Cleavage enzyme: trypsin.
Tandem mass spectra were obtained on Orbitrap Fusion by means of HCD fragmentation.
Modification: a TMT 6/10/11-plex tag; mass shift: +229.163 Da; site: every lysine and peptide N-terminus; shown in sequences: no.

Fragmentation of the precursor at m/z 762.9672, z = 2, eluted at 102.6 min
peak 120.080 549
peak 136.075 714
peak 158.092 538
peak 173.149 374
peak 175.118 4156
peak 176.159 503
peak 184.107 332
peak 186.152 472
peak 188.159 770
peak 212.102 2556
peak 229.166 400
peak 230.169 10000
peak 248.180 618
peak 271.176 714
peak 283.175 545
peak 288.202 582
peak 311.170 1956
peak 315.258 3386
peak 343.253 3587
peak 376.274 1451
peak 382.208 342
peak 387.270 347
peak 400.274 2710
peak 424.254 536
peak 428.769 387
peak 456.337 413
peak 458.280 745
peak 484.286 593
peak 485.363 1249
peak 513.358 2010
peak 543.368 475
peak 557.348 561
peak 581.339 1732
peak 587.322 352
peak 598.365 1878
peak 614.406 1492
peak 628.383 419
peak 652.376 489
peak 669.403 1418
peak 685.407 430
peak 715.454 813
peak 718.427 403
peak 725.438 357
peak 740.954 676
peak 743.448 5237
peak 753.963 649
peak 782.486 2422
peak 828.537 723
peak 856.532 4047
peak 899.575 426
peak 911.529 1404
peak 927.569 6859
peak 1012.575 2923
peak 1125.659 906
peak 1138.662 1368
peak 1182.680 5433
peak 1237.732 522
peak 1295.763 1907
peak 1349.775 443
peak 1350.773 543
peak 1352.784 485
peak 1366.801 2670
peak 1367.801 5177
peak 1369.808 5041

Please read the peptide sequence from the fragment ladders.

Converting the precursor at m/z 762.9672 (2+) to neutral mass gives 1523.920 Da.

y ions, from the C-terminus, starting at water plus a proton (19.018):
y1 175.118: +156.100 = R
y2 288.202: +113.084 = L/I
y3 387.270: +99.068 = V
y5 598.365: +211.095 = a gap consistent with N + P
y6 669.403: +71.038 = A
y7 782.486: +113.083 = L/I
y8 911.529: +129.043 = E
y9 1012.575: +101.046 = T
y10 1125.659: +113.084 = L/I
y11 1182.680: +57.021 = G
Taking the last y ion from MH+ leaves 342.25 = L/I with the terminal +229.16

The b series goes from the N-terminus, and its starting value is a proton (1.007):
b1 343.253: +342.246 = L/I with the terminal +229.16
b2 400.274: +57.021 = G
b3 513.358: +113.084 = L/I
b4 614.406: +101.048 = T
b5 743.448: +129.042 = E
b6 856.532: +113.084 = L/I
b7 927.569: +71.037 = A
b9 1138.662: +211.093 = a gap consistent with N + P
b10 1237.732: +99.070 = V
From the final b ion to the full peptide (MH+, water subtracted): 269.18 = a gap consistent with L/I + R

From these steps alone: LGLTELA[211.093]VLR. Read L as L or I.

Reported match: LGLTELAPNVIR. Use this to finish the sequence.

PN weighs 211.096, for the gap of 211.093.
Whole peptide: calculated 1523.924 Da, measured 1523.920.

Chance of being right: 99%
Peak annotations: 158.09 [y1-NH3], 175.12 [y1], 184.11 [PN-CO internal], 212.10 [PN internal], 230.17 [whole tag], 271.18 [y2-NH3], 288.20 [y2], 311.17 [PNV internal], 315.26 [a1], 343.25 [b1], 382.21 [APNV internal], 387.27 [y3], 400.27 [b2], 424.25 [PNVI internal], 484.29 [y4-NH3], 485.36 [a3], 513.36 [b3], 581.34 [y5-NH3], 598.37 [y5], 614.41 [b4], 652.38 [y6-NH3], 669.40 [y6], 715.45 [a5], 725.44 [b5-H2O], 743.45 [b5], 753.96 [precursor-H2O(2+)], 782.49 [y7], 828.54 [a6], 856.53 [b6], 899.58 [a7], 911.53 [y8], 927.57 [b7], 1012.58 [y9], 1125.66 [y10], 1138.66 [b9], 1182.68 [y11], 1237.73 [b10]